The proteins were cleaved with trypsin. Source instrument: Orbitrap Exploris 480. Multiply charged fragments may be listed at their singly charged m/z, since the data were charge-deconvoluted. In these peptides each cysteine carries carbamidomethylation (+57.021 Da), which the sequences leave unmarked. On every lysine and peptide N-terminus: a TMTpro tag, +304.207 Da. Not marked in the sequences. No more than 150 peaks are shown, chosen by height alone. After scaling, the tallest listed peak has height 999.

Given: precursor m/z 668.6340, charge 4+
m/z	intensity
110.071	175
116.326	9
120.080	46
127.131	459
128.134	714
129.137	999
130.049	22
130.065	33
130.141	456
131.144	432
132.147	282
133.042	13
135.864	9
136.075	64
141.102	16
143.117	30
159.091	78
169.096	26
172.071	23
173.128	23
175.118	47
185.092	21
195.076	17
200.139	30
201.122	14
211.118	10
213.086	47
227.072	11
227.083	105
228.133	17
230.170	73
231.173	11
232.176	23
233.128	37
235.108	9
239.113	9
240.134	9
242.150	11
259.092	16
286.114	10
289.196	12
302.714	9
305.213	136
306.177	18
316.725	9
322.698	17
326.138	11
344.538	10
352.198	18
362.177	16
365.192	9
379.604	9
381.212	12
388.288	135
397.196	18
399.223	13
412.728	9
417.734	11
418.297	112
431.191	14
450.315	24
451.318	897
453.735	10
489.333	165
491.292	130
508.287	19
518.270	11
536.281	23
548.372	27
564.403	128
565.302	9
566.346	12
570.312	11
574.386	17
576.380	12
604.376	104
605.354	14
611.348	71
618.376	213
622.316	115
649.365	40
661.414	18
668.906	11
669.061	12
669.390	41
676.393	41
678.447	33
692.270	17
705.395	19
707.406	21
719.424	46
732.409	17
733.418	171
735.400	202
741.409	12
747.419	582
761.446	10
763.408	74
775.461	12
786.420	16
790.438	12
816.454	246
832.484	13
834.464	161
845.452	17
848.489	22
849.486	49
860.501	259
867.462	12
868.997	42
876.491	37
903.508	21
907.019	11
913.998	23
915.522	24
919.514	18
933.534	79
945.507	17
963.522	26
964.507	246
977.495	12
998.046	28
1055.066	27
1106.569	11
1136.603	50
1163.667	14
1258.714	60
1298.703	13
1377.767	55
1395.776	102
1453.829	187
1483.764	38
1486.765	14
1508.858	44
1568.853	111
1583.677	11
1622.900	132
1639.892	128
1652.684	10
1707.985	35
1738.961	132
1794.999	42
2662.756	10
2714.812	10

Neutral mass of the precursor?
First m/z − 1.00728, then × 4: 2670.507 Da.

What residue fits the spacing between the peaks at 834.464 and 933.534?
Peak-to-peak difference 99.070; matches valine (V), residue mass 99.068.

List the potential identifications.
WIETVVADGKPYSTIVER, 90%

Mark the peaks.
y1 175.118; y7 867.462; y8 964.507; y10 1453.829; y11 1568.853; y12 1639.892; y13 1738.961; y14(2+) 919.514; b1 491.292; b2 604.376; b3 733.418; b4 834.464; b5 933.534; b10 1707.985; b4-H2O 816.454; b5-H2O 915.522; a2 576.380; DGK internal 605.354; ADGK internal 676.393; imm(Y) 136.075; imm(W) 159.091; cleaved tag 305.213; reporter 127.131; reporter 128.134; reporter 129.137; reporter 130.141; reporter 131.144; reporter 132.147
Probable second peptide in the scan: LAEELPSLTHLNLSGNNLK/4 at m/z 668.64, with y1 451.318; b2 489.333; y2 564.403; b3 618.376; y3 678.447; b4 747.419; b5 860.501; y8 1163.667; b9 1258.714; b10 1395.776; b11 1508.858; b12 1622.900